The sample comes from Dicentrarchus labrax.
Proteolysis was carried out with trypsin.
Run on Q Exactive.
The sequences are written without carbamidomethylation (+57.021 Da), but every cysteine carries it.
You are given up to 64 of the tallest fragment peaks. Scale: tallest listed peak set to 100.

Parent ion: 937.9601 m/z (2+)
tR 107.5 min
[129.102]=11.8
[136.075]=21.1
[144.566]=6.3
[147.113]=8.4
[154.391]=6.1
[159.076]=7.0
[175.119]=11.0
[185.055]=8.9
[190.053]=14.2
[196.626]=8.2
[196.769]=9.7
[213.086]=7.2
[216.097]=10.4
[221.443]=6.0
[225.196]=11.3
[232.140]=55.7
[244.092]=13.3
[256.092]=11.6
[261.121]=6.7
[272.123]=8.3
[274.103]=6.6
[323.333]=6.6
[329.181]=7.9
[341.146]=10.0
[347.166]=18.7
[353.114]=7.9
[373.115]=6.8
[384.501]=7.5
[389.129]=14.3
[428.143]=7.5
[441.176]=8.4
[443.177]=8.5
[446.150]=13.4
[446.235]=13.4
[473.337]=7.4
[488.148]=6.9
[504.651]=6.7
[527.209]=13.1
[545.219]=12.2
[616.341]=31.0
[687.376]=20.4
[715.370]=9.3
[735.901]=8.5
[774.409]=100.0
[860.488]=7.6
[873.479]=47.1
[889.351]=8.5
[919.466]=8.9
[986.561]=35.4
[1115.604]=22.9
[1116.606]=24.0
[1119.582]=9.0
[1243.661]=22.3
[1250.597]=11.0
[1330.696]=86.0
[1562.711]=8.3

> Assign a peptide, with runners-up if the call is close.
1) DSADGVSQELVSAGLVDGR: 0.99

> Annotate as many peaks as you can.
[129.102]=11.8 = n/a
[136.075]=21.1 = n/a
[144.566]=6.3 = n/a
[147.113]=8.4 = n/a
[154.391]=6.1 = n/a
[159.076]=7.0 = internal SA
[175.119]=11.0 = y1
[185.055]=8.9 = b2-18
[190.053]=14.2 = n/a
[196.626]=8.2 = n/a
[196.769]=9.7 = n/a
[213.086]=7.2 = n/a
[216.097]=10.4 = internal SQ
[221.443]=6.0 = n/a
[225.196]=11.3 = n/a
[232.140]=55.7 = y2
[244.092]=13.3 = internal ADG
[256.092]=11.6 = b3-18
[261.121]=6.7 = n/a
[272.123]=8.3 = internal DGV
[274.103]=6.6 = b3
[323.333]=6.6 = n/a
[329.181]=7.9 = internal SAGL
[341.146]=10.0 = n/a
[347.166]=18.7 = y3
[353.114]=7.9 = n/a
[373.115]=6.8 = n/a
[384.501]=7.5 = n/a
[389.129]=14.3 = b4
[428.143]=7.5 = b5-18
[441.176]=8.4 = n/a
[443.177]=8.5 = n/a
[446.150]=13.4 = b5
[446.235]=13.4 = y4
[473.337]=7.4 = n/a
[488.148]=6.9 = n/a
[504.651]=6.7 = n/a
[527.209]=13.1 = b6-18
[545.219]=12.2 = b6
[616.341]=31.0 = y6
[687.376]=20.4 = y7
[715.370]=9.3 = n/a
[735.901]=8.5 = n/a
[774.409]=100.0 = y8
[860.488]=7.6 = n/a
[873.479]=47.1 = y9
[889.351]=8.5 = b9
[919.466]=8.9 = n/a
[986.561]=35.4 = y10
[1115.604]=22.9 = y11
[1116.606]=24.0 = y11 13C
[1119.582]=9.0 = n/a
[1243.661]=22.3 = y12
[1250.597]=11.0 = n/a
[1330.696]=86.0 = y13
[1562.711]=8.3 = n/a

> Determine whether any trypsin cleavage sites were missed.
No, none.

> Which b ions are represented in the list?
b3, b4, b5, b6 and b9.

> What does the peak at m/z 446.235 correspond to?
It is y4 at m/z 446.235: the last 4 residues (VDGR), charge 1+.